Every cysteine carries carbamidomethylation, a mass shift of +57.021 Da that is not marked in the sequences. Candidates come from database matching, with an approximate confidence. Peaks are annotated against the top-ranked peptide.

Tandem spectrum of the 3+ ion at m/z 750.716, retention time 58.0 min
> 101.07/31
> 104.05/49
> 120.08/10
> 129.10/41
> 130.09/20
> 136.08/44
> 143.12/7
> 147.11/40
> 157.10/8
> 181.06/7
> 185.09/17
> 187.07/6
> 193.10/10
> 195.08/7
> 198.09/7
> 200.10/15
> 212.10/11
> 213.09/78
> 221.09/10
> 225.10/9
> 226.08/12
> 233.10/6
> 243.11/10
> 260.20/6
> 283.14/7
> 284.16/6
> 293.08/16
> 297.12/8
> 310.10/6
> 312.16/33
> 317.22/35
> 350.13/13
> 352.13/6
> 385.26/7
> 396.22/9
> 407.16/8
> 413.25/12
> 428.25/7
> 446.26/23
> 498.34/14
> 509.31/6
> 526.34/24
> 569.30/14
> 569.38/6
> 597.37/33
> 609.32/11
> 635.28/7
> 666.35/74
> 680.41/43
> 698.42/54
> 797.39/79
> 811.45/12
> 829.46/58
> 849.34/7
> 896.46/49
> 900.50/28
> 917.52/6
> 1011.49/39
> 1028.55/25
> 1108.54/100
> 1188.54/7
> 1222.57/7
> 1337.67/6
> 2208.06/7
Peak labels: y1 +K = 147.11, y2 +I = 260.20, y3 +G = 317.22, y4 +E = 446.26, y5 +Y = 609.32, y6 +G = 666.35, y7 +M = 797.39, y8 +V = 896.46, y9 +D = 1011.49, y10 +P = 1108.54, y11 +N = 1222.57, b4 = 413.25, b5 +L = 526.34, b6 +A = 597.37, b7 +T = 698.42, b8 +M = 829.46, b9 +A = 900.50, b10 +Q = 1028.55, y1-H2O = 129.10, y1-NH3 = 130.09, y4-H2O = 428.25, b3-NH3 = 283.14, b4-NH3 = 396.22, b5-NH3 = 509.31, b7-H2O = 680.41, b8-H2O = 811.45, b13-NH3 = 1337.67, a4 = 385.26, a5 = 498.34, a6 = 569.38, internal PD-CO = 185.09, internal EG = 187.07, internal GY-CO = 193.10, internal AQ = 200.10, internal NP = 212.10, internal PD = 213.09, internal GY = 221.09, internal TM = 233.10, internal QN = 243.11, internal PDV = 312.16, internal GYE = 350.13, internal MGY = 352.13, internal GYEG = 407.16, M immonium = 104.05, Y immonium = 136.08
Match: KGNLLATMAQNPDVMGYEGIK - 0.99
Mods: none; Chemical formula: C97H160N26O31S2; Explained intensity: 87%; Bonds covered: 17 of 20; Neutral mass: 2249.126 Da

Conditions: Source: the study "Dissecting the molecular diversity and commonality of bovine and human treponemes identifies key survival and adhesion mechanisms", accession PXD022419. The protease here was trypsin. The mass spectrometer used for acquisition was Q Exactive.